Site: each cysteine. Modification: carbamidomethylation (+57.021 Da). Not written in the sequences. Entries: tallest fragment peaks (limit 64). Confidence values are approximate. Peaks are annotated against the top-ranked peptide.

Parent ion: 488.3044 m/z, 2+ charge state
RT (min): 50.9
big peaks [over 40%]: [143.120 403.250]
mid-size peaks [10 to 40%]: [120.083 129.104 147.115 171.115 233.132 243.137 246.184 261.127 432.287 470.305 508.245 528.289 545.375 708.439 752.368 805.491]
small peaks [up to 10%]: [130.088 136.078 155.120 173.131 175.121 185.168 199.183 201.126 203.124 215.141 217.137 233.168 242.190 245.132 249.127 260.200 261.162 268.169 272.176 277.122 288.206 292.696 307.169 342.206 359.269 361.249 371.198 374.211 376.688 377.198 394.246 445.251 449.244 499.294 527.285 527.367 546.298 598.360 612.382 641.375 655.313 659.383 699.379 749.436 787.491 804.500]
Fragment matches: 403.250 = y7^2; 143.120 = a2; 805.491 = y7; 708.439 = y6; 545.375 = y5; 233.132 = int. PY-CO; 147.115 = y1; 261.127 = int. PY; 129.104 = y1-H2O; 171.115 = b2; 432.287 = y4; 130.088 = y1-NH3; 374.211 = int. IPY; 361.249 = y3; 546.298 = int. PYLAT; 445.251 = int. PYLA; 215.141 = int. TI; 260.200 = y2; 136.078 = imm(Y); 394.246 = y7-H2O^2; 268.169 = b3; 527.367 = y5-H2O; 659.383 = int. PYLATI; 242.190 = y2-H2O; 449.244 = int. YLAT
Candidates: {"GIPYLATIK": "firm, 99%"}
Modified residues: none; Molecular formula: C47H78N10O12; Theoretical neutral mass: 974.5801 Da; Precursor error: +14.5 ppm; Matched intensity: 67%; Bond coverage: 7 of 8; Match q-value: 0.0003; Neutral mass: 974.594 Da; Residues whose order the peaks leave open: G1-I2

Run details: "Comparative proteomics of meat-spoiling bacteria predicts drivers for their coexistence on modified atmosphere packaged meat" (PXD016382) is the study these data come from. The proteins were cleaved with trypsin. Fragmentation was carried out by HCD, with Q Exactive HF-X as the instrument.